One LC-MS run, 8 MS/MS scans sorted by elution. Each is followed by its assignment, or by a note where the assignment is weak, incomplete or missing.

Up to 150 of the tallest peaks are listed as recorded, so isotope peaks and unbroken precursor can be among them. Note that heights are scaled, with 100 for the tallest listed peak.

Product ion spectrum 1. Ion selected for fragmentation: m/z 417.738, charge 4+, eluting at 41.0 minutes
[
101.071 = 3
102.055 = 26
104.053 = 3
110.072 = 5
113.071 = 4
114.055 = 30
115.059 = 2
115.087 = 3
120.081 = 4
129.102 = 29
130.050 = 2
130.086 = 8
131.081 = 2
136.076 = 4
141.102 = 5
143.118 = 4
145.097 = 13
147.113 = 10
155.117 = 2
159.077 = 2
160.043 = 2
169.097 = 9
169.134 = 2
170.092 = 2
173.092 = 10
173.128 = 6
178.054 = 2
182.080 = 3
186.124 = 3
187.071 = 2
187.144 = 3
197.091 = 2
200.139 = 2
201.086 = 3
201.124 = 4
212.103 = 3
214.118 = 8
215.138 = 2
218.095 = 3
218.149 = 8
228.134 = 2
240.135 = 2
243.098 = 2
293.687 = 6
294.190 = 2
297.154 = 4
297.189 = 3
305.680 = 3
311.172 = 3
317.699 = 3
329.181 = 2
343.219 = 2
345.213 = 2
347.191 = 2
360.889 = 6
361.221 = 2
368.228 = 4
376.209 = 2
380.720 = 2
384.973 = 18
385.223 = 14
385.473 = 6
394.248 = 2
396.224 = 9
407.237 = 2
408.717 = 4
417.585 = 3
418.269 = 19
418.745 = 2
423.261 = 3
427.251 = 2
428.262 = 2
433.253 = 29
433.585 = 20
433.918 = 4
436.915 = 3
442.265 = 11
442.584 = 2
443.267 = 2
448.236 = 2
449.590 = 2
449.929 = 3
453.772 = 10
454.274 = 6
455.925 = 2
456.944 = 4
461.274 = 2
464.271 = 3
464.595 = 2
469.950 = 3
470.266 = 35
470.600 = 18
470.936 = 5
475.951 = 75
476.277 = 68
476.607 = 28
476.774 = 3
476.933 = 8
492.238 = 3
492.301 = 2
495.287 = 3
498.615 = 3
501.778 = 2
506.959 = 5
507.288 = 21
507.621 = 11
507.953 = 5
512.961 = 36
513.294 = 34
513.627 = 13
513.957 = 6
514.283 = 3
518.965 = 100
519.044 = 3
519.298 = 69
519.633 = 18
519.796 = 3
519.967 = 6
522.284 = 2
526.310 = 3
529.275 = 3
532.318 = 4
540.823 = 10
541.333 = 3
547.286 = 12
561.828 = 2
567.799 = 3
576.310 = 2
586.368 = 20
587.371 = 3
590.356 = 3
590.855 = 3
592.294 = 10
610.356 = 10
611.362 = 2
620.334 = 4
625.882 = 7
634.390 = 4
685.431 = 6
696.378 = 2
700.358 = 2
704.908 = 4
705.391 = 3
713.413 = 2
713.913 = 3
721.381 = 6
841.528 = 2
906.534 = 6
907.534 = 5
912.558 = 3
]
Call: no confident match
Precursor neutral mass: 1666.923 Da

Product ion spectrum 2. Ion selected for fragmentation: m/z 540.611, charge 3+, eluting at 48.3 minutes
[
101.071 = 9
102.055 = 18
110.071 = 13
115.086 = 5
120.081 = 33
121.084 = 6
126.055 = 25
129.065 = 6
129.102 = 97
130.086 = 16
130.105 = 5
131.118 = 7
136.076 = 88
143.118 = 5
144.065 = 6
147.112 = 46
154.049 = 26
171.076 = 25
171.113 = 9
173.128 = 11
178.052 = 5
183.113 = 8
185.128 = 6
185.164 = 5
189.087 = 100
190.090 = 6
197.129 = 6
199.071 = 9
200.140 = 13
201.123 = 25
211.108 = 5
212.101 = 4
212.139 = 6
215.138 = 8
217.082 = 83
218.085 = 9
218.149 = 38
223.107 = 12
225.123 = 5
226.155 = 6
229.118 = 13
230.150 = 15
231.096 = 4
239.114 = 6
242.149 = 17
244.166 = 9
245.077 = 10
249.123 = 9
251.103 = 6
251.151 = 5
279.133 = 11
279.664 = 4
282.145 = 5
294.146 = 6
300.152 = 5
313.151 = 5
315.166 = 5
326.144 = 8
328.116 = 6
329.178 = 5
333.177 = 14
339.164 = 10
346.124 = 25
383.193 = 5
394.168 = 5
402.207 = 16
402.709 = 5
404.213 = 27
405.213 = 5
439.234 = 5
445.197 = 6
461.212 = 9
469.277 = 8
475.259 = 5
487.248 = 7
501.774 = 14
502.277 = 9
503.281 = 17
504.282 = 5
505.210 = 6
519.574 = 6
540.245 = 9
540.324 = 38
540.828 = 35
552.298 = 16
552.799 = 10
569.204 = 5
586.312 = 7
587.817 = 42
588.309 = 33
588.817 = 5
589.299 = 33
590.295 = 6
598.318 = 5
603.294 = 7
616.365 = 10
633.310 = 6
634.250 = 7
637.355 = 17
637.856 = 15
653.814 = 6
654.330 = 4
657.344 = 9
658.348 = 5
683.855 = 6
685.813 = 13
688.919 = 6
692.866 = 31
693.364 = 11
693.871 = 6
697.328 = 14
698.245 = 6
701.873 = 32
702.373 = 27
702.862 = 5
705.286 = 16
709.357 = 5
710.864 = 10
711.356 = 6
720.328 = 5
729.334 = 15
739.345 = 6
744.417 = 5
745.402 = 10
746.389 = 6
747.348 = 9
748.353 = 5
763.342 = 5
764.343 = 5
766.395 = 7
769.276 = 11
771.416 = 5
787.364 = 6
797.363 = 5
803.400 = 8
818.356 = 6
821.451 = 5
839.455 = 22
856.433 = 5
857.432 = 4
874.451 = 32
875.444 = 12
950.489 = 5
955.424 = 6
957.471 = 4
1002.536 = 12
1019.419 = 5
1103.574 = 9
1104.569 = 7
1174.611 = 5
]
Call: none found
Precursor neutral mass: 1618.811 Da

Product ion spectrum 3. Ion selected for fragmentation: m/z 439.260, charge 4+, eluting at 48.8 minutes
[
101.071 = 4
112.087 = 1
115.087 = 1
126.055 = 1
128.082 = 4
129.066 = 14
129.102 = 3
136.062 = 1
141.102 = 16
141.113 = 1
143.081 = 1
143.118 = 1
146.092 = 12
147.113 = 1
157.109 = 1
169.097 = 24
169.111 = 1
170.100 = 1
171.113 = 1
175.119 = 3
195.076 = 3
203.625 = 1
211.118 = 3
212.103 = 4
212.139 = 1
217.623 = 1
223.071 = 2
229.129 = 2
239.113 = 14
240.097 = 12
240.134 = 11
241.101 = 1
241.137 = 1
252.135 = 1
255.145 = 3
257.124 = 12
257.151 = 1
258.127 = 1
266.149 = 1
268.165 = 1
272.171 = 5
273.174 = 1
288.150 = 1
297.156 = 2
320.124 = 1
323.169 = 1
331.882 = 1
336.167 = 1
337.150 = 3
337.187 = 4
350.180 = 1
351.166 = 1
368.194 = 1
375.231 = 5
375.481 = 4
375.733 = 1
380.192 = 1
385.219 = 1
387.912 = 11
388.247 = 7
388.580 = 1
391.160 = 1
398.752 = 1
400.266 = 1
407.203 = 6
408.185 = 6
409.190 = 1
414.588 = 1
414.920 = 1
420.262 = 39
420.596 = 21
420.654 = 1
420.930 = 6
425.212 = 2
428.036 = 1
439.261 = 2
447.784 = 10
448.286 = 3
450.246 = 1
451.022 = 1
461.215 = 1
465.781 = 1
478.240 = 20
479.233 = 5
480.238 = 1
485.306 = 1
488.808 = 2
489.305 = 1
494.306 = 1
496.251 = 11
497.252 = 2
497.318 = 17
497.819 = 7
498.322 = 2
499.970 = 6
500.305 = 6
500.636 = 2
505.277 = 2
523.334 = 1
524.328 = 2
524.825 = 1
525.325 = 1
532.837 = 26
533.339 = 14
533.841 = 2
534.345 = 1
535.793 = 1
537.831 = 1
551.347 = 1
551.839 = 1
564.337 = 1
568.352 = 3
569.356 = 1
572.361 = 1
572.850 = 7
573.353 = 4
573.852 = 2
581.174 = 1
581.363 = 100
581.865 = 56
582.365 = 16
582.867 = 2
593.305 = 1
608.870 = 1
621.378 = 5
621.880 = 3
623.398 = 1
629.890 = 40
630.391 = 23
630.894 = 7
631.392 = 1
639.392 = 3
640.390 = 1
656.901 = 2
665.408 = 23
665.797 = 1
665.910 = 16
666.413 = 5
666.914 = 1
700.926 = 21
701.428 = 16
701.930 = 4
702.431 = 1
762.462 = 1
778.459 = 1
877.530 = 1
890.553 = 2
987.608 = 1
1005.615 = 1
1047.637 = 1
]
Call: QQPAAPPAVVRAPAKPR (confident)
Matched intensity: 89%
Protein: Myelin-associated oligodendrocyte basic protein (MOBP, Q13875)
Protein positions: 82-98
Precursor neutral mass: 1753.011 Da
Ion assignments:
mz,ion
175.119,y(1)
272.171,y(2)
400.266,y(3)
568.352,y(5)
639.392,y(6)
447.784,y(8)^2
497.318,y(9)^2
331.882,y(9)^3
532.837,y(10)^2
581.363,y(11)^2
387.912,y(11)^3
629.890,y(12)^2
420.262,y(12)^3
665.408,y(13)^2
700.926,y(14)^2
499.970,y(15)^3
375.231,y(15)^4
257.124,b(2)
425.212,b(4)
496.251,b(5)
593.305,b(6)
157.109,y(1)-H2O
255.145,y(2)-NH3
877.530,y(8)-NH3
488.808,y(9)-NH3^2
1047.637,y(10)-NH3
524.328,y(10)-NH3^2
572.850,y(11)-NH3^2
621.378,y(12)-NH3^2
656.901,y(13)-NH3^2
239.113,b(2)-H2O
240.097,b(2)-NH3
336.167,b(3)-H2O
337.150,b(3)-NH3
407.203,b(4)-H2O
408.185,b(4)-NH3
478.240,b(5)-H2O
101.071,a(1)
229.129,a(2)
439.261,p^4
115.087,internal AA-CO
141.102,internal PA-CO
143.081,internal AA
143.118,internal AV-CO
169.097,internal PA
171.113,internal AV
240.134,internal PAA
266.149,internal APP
268.165,internal PAV
297.156,internal QPA
337.187,internal PAAP
368.194,internal QPAA
505.277,internal PAAPPA
523.334,internal PAVVR
112.087,R-NH3 immonium
170.100,internal PA isotope
241.101,b(2)-NH3 isotope
241.137,internal PAA isotope
258.127,b(2) isotope
273.174,y(2) isotope
375.481,y(15)^4 isotope
375.733,y(15)^4 2nd isotope
388.247,y(11)^3 isotope
388.580,y(11)^3 2nd isotope
409.190,b(4)-NH3 isotope
420.596,y(12)^3 isotope
420.930,y(12)^3 2nd isotope
448.286,y(8)^2 isotope
497.252,b(5) isotope
497.819,y(9)^2 isotope
498.322,y(9)^2 2nd isotope
500.305,y(15)^3 isotope
500.636,y(15)^3 2nd isotope
533.339,y(10)^2 isotope
533.841,y(10)^2 2nd isotope
534.345,y(10)^2 3rd isotope
569.356,y(5) isotope
573.353,y(11)-NH3^2 isotope
573.852,y(11)-NH3^2 2nd isotope
581.865,y(11)^2 isotope
582.365,y(11)^2 2nd isotope
582.867,y(11)^2 3rd isotope
621.880,y(12)-NH3^2 isotope
630.391,y(12)^2 isotope
630.894,y(12)^2 2nd isotope
631.392,y(12)^2 3rd isotope
640.390,y(6) isotope
665.910,y(13)^2 isotope
666.413,y(13)^2 2nd isotope
666.914,y(13)^2 3rd isotope
701.428,y(14)^2 isotope
701.930,y(14)^2 2nd isotope
702.431,y(14)^2 3rd isotope

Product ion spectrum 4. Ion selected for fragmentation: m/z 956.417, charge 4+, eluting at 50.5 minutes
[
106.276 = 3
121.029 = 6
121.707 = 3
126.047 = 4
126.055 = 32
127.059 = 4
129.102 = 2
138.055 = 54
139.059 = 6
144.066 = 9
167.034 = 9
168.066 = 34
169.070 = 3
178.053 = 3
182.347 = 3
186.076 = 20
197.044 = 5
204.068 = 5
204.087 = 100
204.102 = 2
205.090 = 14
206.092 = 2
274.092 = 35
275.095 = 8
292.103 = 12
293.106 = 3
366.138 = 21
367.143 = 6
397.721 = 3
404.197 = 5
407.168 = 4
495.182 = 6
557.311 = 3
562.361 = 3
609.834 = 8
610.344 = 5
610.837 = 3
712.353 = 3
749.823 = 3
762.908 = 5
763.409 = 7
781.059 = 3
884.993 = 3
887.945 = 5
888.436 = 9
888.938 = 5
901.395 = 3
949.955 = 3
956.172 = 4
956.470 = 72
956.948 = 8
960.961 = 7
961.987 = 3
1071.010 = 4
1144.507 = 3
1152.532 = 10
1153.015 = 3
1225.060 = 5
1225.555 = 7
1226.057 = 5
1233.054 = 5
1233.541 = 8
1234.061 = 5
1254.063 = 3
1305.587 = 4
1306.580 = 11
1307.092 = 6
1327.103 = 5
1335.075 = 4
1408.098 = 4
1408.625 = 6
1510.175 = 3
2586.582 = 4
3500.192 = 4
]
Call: not identified
Precursor neutral mass: 3821.639 Da

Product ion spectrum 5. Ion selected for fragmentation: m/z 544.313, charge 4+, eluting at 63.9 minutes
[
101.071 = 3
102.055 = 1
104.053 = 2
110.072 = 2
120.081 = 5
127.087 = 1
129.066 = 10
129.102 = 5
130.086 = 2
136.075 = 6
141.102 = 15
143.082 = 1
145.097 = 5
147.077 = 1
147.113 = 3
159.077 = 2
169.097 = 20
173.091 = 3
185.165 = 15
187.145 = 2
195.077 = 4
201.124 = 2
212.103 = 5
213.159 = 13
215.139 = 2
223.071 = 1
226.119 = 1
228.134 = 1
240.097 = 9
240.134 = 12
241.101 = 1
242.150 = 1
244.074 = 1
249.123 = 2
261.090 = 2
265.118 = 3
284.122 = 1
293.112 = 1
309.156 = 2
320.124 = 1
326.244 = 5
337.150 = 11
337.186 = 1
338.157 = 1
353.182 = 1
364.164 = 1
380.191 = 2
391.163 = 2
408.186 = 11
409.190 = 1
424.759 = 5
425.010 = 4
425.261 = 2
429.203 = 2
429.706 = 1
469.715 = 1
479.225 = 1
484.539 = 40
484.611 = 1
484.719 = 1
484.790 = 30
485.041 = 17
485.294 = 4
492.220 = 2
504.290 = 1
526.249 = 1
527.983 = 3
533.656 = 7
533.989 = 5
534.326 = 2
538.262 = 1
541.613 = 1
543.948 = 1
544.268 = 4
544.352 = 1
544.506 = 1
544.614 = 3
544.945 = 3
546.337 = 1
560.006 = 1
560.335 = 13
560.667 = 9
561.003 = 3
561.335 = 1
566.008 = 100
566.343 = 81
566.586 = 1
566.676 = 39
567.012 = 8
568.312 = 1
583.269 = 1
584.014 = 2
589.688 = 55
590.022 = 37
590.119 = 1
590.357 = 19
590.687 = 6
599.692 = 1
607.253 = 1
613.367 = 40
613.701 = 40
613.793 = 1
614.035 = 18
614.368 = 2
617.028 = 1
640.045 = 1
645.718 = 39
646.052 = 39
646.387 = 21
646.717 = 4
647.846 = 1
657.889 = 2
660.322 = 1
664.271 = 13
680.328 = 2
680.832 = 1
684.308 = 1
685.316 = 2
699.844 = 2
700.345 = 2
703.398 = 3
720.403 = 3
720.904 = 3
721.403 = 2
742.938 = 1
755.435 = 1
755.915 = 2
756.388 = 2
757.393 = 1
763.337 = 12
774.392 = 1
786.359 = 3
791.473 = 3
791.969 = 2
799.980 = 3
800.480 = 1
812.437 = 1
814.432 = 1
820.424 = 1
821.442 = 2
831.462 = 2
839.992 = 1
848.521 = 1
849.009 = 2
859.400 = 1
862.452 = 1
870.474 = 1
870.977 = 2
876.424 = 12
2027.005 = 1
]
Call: [-17.0265]-QQPAAPPAVVRAPAKPRSPPR (leaning)
Precursor neutral mass: 2173.223 Da
Ion assignments:
mz,ion
799.980,y(15)^2
533.656,y(15)^3
566.008,y(16)^3
589.688,y(17)^3
613.367,y(18)^3
645.718,y(19)^3
484.539,y(19)^4
240.097,b(2)
337.150,b(3)
408.186,b(4)
479.225,b(5)
657.889,y(12)-NH3^2
742.938,y(14)-NH3^2
791.473,y(15)-NH3^2
839.992,y(16)-NH3^2
223.071,b(2)-NH3
320.124,b(3)-NH3
391.163,b(4)-NH3
212.103,a(2)
309.156,a(3)
380.191,a(4)
141.102,internal PA-CO
143.082,internal AA
169.097,internal PA
226.119,internal QP
240.134,internal PAA
337.186,internal PAAP
101.071,Q immonium
241.101,b(2) isotope
338.157,b(3) isotope
409.190,b(4) isotope
484.790,y(19)^4 isotope
485.041,y(19)^4 2nd isotope
485.294,y(19)^4 3rd isotope
533.989,y(15)^3 isotope
534.326,y(15)^3 2nd isotope
566.343,y(16)^3 isotope
566.676,y(16)^3 2nd isotope
567.012,y(16)^3 3rd isotope
590.022,y(17)^3 isotope
590.357,y(17)^3 2nd isotope
590.687,y(17)^3 3rd isotope
613.701,y(18)^3 isotope
614.035,y(18)^3 2nd isotope
614.368,y(18)^3 3rd isotope
646.052,y(19)^3 isotope
646.387,y(19)^3 2nd isotope
646.717,y(19)^3 3rd isotope
791.969,y(15)-NH3^2 isotope
800.480,y(15)^2 isotope

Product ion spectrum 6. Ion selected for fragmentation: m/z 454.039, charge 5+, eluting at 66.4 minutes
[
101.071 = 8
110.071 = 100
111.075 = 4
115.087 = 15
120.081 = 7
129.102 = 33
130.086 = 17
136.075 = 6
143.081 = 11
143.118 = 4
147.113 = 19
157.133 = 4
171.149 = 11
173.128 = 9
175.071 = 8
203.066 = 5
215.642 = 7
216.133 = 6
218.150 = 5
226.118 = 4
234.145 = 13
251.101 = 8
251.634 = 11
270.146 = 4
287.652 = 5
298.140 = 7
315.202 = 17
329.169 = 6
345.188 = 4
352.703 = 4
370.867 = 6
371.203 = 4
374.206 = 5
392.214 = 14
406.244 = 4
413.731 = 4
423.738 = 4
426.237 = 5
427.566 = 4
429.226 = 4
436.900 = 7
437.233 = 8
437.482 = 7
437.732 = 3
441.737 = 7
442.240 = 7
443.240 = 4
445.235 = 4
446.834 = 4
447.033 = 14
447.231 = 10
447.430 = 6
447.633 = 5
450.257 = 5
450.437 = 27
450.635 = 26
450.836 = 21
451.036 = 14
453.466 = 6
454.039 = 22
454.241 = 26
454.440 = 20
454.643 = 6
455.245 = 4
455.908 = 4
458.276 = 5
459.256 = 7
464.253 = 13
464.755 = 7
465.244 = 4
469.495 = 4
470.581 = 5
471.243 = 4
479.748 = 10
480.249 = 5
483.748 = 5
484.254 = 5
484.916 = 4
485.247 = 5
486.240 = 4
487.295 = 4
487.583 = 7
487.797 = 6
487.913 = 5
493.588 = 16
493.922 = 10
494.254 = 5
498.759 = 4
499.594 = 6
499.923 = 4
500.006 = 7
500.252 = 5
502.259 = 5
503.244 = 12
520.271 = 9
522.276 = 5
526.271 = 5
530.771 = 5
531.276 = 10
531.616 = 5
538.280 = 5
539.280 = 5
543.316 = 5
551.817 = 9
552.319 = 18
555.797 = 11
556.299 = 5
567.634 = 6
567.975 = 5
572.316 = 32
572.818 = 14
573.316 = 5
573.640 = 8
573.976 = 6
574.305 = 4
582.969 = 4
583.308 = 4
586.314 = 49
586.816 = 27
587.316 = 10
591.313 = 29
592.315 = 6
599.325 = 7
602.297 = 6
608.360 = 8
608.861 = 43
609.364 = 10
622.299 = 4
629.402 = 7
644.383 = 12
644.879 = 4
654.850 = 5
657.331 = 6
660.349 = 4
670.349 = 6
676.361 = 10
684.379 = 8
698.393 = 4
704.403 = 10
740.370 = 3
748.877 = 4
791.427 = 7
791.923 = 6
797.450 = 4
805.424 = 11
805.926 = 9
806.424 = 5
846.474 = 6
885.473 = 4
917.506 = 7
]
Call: TRSLPDRTPFHTSLHQGTSK (confident)
Matched intensity: 48%
Protein: Dematin (DMTN, Q08495)
Protein positions: 267-286
Precursor neutral mass: 2265.159 Da
Ion assignments:
mz,ion
147.113,y(1)
234.145,y(2)
392.214,y(4)
520.271,y(5)
657.331,y(6)
329.169,y(6)^2
429.226,y(8)^2
479.748,y(9)^2
447.231,y(12)^3
345.188,b(3)
458.276,b(4)
670.349,b(6)
413.731,b(7)^2
464.253,b(8)^2
586.314,b(10)^2
654.850,b(11)^2
436.900,b(11)^3
470.581,b(12)^3
748.877,b(13)^2
499.594,b(13)^3
805.424,b(14)^2
582.969,b(15)^3
129.102,y(1)-H2O
130.086,y(1)-NH3
216.133,y(2)-H2O
374.206,y(4)-H2O
502.259,y(5)-H2O
503.244,y(5)-NH3
251.634,y(5)-H2O^2
471.243,y(9)-NH3^2
740.370,b(13)-NH3^2
450.437,p-H2O^5
450.635,p-NH3^5
454.039,p^5
101.071,Q immonium
110.071,H immonium
120.081,F immonium
111.075,H immonium isotope
437.233,b(11)^3 isotope
450.836,p-NH3^5 isotope
451.036,p-NH3^5 2nd isotope
454.241,p^5 isotope
454.440,p^5 2nd isotope
454.643,p^5 3rd isotope
464.755,b(8)^2 isotope
480.249,y(9)^2 isotope
583.308,b(15)^3 isotope
586.816,b(10)^2 isotope
587.316,b(10)^2 2nd isotope
805.926,b(14)^2 isotope
806.424,b(14)^2 2nd isotope

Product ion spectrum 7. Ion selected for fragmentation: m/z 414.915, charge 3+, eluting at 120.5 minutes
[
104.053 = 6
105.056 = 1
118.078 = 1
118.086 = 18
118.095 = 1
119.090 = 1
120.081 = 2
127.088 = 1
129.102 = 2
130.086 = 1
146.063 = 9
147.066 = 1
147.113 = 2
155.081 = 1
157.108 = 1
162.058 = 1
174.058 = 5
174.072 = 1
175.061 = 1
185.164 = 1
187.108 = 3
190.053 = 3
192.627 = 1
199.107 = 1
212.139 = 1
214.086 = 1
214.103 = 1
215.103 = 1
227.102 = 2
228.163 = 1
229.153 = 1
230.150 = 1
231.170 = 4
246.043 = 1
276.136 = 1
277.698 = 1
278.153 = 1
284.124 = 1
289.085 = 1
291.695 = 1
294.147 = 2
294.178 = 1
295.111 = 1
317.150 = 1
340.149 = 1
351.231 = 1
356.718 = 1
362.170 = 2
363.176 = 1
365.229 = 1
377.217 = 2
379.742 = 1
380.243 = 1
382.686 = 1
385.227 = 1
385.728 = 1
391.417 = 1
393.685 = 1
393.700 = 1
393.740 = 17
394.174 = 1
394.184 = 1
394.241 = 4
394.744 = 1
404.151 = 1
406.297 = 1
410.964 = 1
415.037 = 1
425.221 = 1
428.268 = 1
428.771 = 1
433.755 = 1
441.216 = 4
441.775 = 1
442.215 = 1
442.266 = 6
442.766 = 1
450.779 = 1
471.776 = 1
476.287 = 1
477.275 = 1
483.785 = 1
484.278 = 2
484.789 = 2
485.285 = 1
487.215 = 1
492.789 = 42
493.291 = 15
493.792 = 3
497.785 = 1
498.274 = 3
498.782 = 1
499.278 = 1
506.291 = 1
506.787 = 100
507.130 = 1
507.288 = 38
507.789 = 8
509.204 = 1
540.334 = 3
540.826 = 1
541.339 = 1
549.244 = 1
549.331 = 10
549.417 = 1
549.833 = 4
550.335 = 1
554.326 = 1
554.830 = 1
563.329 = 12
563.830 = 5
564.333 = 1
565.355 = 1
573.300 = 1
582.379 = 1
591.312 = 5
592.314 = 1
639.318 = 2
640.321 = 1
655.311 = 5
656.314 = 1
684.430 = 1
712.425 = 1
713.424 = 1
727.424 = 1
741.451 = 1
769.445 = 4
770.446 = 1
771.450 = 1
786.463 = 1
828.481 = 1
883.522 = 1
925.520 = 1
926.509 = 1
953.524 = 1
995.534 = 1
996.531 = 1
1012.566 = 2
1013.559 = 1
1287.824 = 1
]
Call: unidentified
Precursor neutral mass: 1241.723 Da

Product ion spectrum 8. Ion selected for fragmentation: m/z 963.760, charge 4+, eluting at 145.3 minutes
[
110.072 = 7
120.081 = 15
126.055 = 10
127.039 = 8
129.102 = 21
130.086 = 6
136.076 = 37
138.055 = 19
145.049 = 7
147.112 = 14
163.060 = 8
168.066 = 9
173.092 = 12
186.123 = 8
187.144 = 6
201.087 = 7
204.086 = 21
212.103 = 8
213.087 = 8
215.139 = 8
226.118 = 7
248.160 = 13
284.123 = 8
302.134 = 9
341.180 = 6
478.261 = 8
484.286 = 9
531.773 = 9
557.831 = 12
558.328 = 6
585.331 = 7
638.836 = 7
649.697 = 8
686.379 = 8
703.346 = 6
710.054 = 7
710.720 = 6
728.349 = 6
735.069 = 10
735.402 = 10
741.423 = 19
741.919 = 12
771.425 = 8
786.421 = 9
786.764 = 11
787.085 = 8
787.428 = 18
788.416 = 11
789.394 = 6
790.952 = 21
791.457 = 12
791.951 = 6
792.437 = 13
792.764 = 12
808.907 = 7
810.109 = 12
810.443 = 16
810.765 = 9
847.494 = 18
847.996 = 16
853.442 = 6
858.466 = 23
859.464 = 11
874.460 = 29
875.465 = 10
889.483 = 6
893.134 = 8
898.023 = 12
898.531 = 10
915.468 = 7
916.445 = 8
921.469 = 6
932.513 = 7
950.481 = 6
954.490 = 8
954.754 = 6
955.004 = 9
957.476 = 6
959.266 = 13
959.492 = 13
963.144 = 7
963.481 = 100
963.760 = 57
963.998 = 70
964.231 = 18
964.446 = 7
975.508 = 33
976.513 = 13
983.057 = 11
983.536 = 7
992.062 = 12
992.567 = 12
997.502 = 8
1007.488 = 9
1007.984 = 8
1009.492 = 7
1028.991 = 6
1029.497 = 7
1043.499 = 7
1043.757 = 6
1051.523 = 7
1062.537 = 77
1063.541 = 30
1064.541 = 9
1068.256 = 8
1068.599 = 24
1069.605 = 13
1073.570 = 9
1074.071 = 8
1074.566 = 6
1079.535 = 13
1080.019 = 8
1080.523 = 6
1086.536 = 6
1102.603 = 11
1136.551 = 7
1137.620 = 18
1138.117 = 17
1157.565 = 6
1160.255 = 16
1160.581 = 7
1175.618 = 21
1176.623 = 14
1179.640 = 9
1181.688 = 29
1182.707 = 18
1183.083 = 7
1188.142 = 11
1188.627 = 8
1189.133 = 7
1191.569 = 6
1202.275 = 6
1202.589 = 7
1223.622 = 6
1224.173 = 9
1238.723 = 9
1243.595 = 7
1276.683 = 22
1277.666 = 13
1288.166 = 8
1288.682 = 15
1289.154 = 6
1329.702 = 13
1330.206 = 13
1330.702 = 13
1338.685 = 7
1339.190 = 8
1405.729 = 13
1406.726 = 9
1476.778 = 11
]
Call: no confident match
Precursor neutral mass: 3851.011 Da

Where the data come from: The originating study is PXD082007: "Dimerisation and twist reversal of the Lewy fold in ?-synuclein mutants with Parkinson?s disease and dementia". This sample is of Homo sapiens origin. The sample: material: brain; extract: sarkosyl-insoluble fraction; method: label-free LC-MS/MS, Q Exactive Plus. Protease for the digest: trypsin. Dissociation method: HCD.